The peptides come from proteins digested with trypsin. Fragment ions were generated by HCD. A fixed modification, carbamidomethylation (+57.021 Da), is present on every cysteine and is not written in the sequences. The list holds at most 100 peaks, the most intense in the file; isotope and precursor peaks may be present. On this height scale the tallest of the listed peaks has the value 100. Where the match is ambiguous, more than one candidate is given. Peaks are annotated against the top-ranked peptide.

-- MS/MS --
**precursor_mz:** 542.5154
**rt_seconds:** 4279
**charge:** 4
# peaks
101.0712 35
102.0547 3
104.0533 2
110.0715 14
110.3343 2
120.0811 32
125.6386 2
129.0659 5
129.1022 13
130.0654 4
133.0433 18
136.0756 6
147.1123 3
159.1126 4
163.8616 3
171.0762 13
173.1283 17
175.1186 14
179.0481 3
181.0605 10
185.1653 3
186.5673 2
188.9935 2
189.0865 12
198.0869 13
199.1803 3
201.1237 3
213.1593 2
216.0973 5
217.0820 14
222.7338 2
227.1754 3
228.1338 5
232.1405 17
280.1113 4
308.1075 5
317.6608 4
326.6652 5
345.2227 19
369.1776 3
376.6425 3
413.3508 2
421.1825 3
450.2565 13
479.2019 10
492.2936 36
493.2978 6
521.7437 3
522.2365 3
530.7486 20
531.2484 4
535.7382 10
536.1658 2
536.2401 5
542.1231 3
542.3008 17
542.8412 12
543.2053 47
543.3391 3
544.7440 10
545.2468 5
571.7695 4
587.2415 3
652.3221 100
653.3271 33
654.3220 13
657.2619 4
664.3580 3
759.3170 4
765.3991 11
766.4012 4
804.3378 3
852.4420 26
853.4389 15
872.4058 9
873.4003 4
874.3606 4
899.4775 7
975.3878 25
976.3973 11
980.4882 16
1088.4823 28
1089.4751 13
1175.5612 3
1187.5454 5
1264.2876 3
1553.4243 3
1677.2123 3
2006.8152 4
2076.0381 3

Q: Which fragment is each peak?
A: 175.1186 [y1 +R]; 232.1405 [y2 +G]; 345.2227 [y3 +L]; 492.2936 [y4 +F]; 652.3221 [y5 +C]; 326.6652 [y5²⁺]; 765.3991 [y6 +I]; 852.4420 [y7 +S]; 980.4882 [y8 +Q]; 217.0820 [b2 +TD]; 657.2619 [b6]; 804.3378 [b7 +F]; 975.3878 [b9 +GN]; 1088.4823 [b10 +L]; 544.7440 [b10²⁺]; 1187.5454 [b11 +V]; 479.2019 [b9-H2O²⁺]; 535.7382 [b10-H2O²⁺]; 189.0865 [a2]; 173.1283 [SI-CO internal]; 185.1653 [LV-CO internal]; 198.0869 [QS-H2O internal]; 201.1237 [SI internal]; 213.1593 [LV internal]; 216.0973 [QS internal]; 228.1338 [NL internal]; 280.1113 [CF-CO internal]; 308.1075 [CF internal]; 101.0712 [Imm-Q]; 104.0533 [Imm-M]; 110.0715 [Imm-H]; 120.0811 [Imm-F]; 133.0433 [Imm-C(cam)]; 493.2978 [y4+i]; 536.2401 [b10-H2O²⁺+i]; 545.2468 [b10²⁺+i]; 653.3271 [y5+i]; 766.4012 [y6+i]; 853.4389 [y7+i]; 976.3973 [b9+i]

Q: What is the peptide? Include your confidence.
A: TDTAMHFGNLVQSICFLGR (confidence 99%)

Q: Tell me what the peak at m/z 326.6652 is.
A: You are looking at y5²⁺ at m/z 326.6652, which corresponds to the last 5 residues (CFLGR), charge 2+.

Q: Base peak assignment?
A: At m/z 652.3221 the ion is y5, which denotes the last 5 residues (CFLGR), charge 1+.

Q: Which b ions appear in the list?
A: b2, b6, b7, b9, b10 and b11.

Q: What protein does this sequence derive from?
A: Inactive serine protease 54 (PRSS54, Q6PEW0), residues 135 to 153.